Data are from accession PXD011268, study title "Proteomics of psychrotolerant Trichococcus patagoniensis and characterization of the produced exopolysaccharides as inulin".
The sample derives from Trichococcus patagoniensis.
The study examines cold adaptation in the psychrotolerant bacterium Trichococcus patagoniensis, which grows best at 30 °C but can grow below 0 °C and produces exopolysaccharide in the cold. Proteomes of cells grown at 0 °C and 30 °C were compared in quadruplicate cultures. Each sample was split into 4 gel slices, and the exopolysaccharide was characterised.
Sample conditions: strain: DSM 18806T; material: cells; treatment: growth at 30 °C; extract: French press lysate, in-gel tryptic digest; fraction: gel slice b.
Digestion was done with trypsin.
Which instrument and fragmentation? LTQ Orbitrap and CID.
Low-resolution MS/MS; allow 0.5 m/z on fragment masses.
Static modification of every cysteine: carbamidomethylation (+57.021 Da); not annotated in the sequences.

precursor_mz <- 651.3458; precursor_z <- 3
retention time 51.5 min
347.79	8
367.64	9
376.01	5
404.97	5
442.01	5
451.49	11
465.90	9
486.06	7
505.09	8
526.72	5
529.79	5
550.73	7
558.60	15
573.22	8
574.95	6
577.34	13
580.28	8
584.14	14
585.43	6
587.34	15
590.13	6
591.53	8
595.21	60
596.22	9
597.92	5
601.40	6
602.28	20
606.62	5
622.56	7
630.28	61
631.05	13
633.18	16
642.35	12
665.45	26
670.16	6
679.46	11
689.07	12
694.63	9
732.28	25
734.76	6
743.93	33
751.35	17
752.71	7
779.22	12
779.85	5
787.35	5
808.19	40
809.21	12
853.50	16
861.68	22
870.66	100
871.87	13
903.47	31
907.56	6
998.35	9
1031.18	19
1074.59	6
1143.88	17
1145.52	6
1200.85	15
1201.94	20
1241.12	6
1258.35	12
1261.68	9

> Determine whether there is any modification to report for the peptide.
Yes, as follows: oxidation on M15.

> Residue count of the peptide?
17 residues.

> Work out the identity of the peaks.
| m/z | ion |
|---|---|
| 347.79 | y6++ |
| 404.97 | y8++ |
| 573.22 | b9++ |
| 595.21 | y5 |
| 596.22 | y5 iso1 |
| 601.40 | b10++ |
| 630.28 | b11++ |
| 679.46 | b12++ |
| 732.28 | y13++ |
| 743.93 | b13++ |
| 751.35 | y7 |
| 779.22 | b14++ |
| 808.19 | y8 |
| 809.21 | y8 iso1 |
| 870.66 | y15++ |
| 903.47 | b16++ |

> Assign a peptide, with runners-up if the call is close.
LVFEWLKDLGGVEAM[Oxidation]TK
Probability: 99%
Also possible: none

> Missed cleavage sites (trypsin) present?
Cleavage was missed after K7, for a total of 1.

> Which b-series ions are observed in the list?
b9, b10, b11, b12, b13, b14 and b16.

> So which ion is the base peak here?
The signal at m/z 870.66 corresponds to y15++, namely the last 15 residues (FEWLKDLGGVEAMTK), charge 2+.

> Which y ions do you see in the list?
y5, y6, y7, y8, y13 and y15.